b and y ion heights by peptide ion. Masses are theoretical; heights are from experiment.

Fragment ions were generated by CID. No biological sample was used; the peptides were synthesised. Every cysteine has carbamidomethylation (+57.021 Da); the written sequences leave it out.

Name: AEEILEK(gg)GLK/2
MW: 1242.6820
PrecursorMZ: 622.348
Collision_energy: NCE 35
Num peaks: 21
201.087 24 b2
260.197 7 y2
317.218 33 y3
330.130 37 b3
401.245 3 y6^2
443.214 32 b4
457.787 4 y7^2
492.753 2 b8^2
522.308 45 y8^2
549.295 2 b9^2
556.298 22 b5
559.356 41 y4
586.830 8 y9^2
685.340 21 b6
688.399 75 y5
801.483 100 y6
914.567 43 y7
927.478 21 b7
984.500 6 b8
1043.609 23 y8
1097.584 31 b9

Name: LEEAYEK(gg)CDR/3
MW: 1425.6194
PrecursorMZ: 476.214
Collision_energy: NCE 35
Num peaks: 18
175.119 2 y1
243.134 20 b2
290.146 3 y2
346.661 12 y4^2
372.177 4 b3
411.182 5 y5^2
443.214 3 b4
450.177 13 y3
489.232 1 b7^2
492.714 18 y6^2
528.232 18 y7^2
592.754 100 y8^2
606.277 3 b5
626.761 2 b9^2
657.275 38 y9^2
692.314 5 y4
735.320 3 b6
821.357 3 y5

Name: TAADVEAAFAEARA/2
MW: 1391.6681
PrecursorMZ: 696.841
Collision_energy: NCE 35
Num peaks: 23
246.156 3 y2
317.193 7 y3
359.156 5 b4
446.236 14 y4
458.225 8 b5
517.273 19 y5
575.280 3 y11^2
587.267 11 b6
646.318 3 y13^2
652.318 100 b13^2
658.304 8 b7
664.341 26 y6
729.341 9 b8
735.378 19 y7
806.416 19 y8
876.410 10 b9
935.458 28 y9
947.447 9 b10
1034.526 5 y10
1076.490 12 b11
1147.527 3 b12
1149.553 5 y11
1220.591 4 y12